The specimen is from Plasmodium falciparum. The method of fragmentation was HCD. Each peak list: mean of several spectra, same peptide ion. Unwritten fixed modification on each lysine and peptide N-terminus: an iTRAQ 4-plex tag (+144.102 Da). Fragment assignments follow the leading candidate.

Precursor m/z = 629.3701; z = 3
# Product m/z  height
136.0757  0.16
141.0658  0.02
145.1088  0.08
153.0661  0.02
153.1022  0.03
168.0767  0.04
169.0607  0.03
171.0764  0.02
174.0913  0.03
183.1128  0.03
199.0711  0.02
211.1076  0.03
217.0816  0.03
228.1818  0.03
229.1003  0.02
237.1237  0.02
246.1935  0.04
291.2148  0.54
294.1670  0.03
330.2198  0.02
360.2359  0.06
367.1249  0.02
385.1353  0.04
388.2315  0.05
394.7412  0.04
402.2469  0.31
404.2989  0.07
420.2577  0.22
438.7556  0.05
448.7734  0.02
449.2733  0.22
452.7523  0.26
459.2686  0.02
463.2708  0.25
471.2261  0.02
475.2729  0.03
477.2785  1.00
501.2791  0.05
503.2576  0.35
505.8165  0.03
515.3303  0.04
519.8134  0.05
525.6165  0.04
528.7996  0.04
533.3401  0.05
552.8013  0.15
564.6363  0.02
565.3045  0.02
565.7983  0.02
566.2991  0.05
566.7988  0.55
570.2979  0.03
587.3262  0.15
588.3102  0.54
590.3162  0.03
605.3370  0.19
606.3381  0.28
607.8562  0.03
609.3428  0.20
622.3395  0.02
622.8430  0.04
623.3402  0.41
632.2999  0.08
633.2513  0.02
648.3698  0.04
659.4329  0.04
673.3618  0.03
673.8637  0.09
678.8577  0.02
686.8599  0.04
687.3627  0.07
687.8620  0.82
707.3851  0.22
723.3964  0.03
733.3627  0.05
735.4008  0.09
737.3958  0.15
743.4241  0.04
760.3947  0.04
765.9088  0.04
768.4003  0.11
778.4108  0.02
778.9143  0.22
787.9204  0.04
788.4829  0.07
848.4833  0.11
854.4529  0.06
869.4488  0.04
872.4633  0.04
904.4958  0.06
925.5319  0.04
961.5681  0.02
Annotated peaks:
145.11,cleaved tag
291.21,y1+
330.22,b3++
394.74,b4++
404.30,y2+
463.27,b5++
515.33,y3-H2O+
519.81,b6++
533.34,y3+
605.34,y9-H2O++
648.37,y4+
659.43,b3+
678.86,y10++
735.40,y5+
788.48,b4+
848.48,y6+
925.53,b5+
961.57,y7+
Putative peptide: KIEEHILSDELK [99%]
Modifications: only the fixed ones; Molecular formula: C76[13C]9H144N19[15N]3O25; Calculated mass: 1885.0886 Da; Residues the ladder does not order: K1-I2